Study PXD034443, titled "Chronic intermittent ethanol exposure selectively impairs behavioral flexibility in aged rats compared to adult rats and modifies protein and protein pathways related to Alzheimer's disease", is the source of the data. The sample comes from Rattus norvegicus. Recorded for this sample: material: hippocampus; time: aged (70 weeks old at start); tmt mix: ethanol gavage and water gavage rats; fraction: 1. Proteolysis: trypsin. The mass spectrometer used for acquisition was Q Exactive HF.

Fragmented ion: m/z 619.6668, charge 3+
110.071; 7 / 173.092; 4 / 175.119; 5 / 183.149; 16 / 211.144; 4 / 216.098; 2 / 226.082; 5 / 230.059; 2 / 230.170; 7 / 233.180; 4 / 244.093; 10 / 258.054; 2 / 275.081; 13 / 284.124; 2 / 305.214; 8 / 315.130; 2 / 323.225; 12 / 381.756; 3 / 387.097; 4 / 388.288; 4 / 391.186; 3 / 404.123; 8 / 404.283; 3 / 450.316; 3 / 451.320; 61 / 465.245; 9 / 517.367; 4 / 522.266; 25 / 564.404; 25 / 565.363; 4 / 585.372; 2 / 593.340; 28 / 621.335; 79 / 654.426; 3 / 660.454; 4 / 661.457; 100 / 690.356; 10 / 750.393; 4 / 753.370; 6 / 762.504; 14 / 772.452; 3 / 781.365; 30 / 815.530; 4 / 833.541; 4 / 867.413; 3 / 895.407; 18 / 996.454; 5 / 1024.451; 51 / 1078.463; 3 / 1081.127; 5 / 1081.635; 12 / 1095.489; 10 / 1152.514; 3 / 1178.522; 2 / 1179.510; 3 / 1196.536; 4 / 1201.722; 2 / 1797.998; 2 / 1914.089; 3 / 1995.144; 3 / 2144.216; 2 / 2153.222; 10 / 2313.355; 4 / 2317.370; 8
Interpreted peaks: [(451.320, "y1"), (564.404, "y2"), (661.457, "y3"), (762.504, "y4"), (381.756, "y4++"), (833.541, "y5"), (465.245, "b1"), (522.266, "b2"), (621.335, "b3"), (781.365, "b4"), (895.407, "b5"), (1024.451, "b6"), (1095.489, "b7"), (1196.536, "b8"), (815.530, "y5-H2O"), (1078.463, "b7-NH3"), (1178.522, "b8-H2O"), (1179.510, "b8-NH3"), (593.340, "a3"), (753.370, "a4"), (867.413, "a5"), (996.454, "a6"), (173.092, "internal AT"), (183.149, "internal PI-CO"), (211.144, "internal PI"), (216.098, "internal NE-CO"), (226.082, "internal NE-H2O"), (244.093, "internal NE"), (275.081, "internal C[Carbamidomethyl]N"), (315.130, "internal NEA"), (404.123, "internal C[Carbamidomethyl]NE"), (305.214, "whole tag")]
Peptide: [TMTpro]-C[Carbamidomethyl]GVC[Carbamidomethyl]NEATPIK[TMTpro]
Conf.: near certain
PTMs: a TMTpro tag on the N-terminus, carbamidomethylation on C1, carbamidomethylation on C4 and a TMTpro tag on K11 | Molecular formula: C66[13C]14H135N17[15N]4O24S2 | Explained intensity: 79% | Bonds covered: 10 of 10 | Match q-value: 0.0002 | Organism: Rattus norvegicus